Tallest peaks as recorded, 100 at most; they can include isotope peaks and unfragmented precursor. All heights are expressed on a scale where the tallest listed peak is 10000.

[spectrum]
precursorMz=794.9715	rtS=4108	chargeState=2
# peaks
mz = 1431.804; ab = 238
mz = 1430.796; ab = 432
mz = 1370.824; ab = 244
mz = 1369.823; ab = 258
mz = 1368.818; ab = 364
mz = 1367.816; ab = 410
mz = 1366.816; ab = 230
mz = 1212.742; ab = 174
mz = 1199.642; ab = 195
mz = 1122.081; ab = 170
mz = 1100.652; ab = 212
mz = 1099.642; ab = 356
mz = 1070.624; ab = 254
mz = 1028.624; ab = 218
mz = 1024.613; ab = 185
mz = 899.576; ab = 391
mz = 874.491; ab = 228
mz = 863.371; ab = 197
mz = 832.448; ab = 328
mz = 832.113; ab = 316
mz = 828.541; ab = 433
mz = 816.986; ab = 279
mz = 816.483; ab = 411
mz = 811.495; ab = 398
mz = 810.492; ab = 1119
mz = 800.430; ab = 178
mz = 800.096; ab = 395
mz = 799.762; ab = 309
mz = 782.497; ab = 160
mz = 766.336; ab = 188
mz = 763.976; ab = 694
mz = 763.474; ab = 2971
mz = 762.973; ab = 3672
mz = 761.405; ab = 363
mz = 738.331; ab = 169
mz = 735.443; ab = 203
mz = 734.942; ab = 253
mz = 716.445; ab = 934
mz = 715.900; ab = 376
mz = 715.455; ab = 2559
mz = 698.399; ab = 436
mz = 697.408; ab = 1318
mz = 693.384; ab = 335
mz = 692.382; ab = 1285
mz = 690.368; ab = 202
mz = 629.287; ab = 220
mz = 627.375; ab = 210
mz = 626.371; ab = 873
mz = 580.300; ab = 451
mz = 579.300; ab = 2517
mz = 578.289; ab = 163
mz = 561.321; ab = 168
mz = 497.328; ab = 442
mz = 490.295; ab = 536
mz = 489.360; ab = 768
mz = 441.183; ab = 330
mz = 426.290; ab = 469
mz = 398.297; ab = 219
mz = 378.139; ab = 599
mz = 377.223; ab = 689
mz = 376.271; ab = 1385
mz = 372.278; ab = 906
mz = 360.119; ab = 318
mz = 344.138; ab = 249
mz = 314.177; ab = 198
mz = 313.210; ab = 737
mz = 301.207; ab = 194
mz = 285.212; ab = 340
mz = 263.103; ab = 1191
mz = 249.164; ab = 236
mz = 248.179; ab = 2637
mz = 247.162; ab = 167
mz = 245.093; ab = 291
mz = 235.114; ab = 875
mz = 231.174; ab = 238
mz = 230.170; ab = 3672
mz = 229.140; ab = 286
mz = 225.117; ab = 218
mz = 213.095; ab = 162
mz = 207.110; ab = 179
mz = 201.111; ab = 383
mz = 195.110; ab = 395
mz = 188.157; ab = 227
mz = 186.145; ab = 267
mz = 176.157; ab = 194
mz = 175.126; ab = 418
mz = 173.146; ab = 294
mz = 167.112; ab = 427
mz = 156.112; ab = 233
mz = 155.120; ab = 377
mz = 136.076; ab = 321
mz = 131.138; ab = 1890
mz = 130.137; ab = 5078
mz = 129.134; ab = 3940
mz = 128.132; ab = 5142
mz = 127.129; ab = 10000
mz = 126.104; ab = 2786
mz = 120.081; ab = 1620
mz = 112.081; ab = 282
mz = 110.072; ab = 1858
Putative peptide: (+229.16)-M(+15.99)IAEALPELK(+229.16) - 99%
Modified residues: a TMT 6/10/11-plex tag on the N-terminus, oxidation on M1 and a TMT 6/10/11-plex tag on K10
Calculated mass: 1587.9312 Da
Mass error: -1.7 ppm
Intensity explained: 59%
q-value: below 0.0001
Species: Equus caballus
Residues whose order the peaks leave open: P7-E8
Peak labels:
- 127.129: tag reporter
- 128.132: tag reporter
- 129.134: tag reporter
- 130.137: tag reporter
- 131.138: tag reporter
- 230.170: cleaved tag
- 231.174: cleaved tag 13C
- 376.271: y(1)
- 426.290: b(2)-CH4SO
- 489.360: y(2)
- 490.295: b(2)
- 497.328: b(3)-CH4SO
- 561.321: b(3)
- 626.371: b(4)-CH4SO
- 627.375: b(4)-CH4SO 13C
- 690.368: b(4)
- 697.408: b(5)-CH4SO
- 715.455: y(4)
- 761.405: b(5)
- 762.973: precursor-CH4SO²⁺
- 763.474: precursor-CH4SO²⁺ 13C
- 763.976: precursor-CH4SO²⁺ 13C2
- 810.492: b(6)-CH4SO
- 811.495: b(6)-CH4SO 13C
- 828.541: y(5)
- 874.491: b(6)
- 899.576: y(6)
- 1028.624: y(7)
- 1212.742: y(9)

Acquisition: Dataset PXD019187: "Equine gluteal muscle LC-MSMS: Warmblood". The sample analysed here came from Equus caballus. Enzymatic digestion was performed using trypsin. Data were collected on Q Exactive HF.